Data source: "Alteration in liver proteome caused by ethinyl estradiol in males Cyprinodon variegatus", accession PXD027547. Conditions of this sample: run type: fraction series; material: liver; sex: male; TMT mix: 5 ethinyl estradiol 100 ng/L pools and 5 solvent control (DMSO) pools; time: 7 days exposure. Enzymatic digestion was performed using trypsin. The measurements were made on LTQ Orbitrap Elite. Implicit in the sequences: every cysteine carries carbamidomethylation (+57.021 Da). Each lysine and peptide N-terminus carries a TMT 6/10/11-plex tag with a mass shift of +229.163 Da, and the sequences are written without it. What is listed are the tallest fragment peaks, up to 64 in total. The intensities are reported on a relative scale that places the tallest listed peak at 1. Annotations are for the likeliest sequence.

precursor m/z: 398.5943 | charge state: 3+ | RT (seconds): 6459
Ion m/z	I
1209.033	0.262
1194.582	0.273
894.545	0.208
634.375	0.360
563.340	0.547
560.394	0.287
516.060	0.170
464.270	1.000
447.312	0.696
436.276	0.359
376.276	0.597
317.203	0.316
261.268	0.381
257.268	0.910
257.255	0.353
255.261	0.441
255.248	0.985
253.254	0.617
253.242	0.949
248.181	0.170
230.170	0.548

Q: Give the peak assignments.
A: 230.170 (intact tag), 317.203 (b1), 376.276 (y1), 436.276 (a2), 447.312 (y2), 464.270 (b2), 560.394 (y3), 563.340 (b3), 634.375 (b4)

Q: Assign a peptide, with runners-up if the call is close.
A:
- SFVALAK (99%)

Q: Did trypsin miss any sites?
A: Zero.

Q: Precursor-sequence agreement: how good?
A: The calculated m/z comes out at 398.5935, for an error of +2.1 ppm.